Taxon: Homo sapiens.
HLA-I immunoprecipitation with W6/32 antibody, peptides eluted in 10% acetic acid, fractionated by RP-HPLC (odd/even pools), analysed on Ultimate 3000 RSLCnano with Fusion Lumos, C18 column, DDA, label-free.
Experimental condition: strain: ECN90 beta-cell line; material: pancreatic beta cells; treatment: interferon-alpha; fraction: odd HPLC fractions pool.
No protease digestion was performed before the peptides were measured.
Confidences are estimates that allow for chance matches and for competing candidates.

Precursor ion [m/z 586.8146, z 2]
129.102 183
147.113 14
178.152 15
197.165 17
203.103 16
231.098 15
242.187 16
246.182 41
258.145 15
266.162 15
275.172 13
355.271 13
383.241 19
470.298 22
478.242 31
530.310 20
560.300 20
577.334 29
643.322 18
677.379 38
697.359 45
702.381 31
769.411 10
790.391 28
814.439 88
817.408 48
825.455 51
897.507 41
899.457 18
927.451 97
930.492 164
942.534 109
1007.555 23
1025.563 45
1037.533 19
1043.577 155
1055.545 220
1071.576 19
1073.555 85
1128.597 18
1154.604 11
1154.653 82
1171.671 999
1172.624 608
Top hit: TEKHFFHKV (prob. 99%)
Monoisotopic mass: 1171.6138 Da
Intensity explained: 40%
Observed mass: 1171.615 Da
Order not shown by the fragments: none
Annotated peaks: a2+ at 203.103 | b2+ at 231.098 | y2+ at 246.182 | y3+ at 383.241 | b4-H2O+ at 478.242 | y4+ at 530.310 | int. KHFF at 560.300 | b5+ at 643.322 | y5+ at 677.379 | b6+ at 790.391 | y6+ at 814.439 | a7+ at 899.457 | b7+ at 927.451 | y7+ at 942.534 | b8-H2O+ at 1037.533 | b8+ at 1055.545 | y8+ at 1071.576 | p+ at 1172.624
Further peaks fit a co-eluting peptide: KLLDDPSKQK/2 at m/z 586.34, with y1+ at 147.113 | b2+ at 242.187 | y2+ at 275.172 | b3+ at 355.271 | b4+ at 470.298 | y6+ at 702.381 | b7+ at 769.411 | y7+ at 817.408 | b8+ at 897.507 | y8+ at 930.492 | b9+ at 1025.563 | y9+ at 1043.577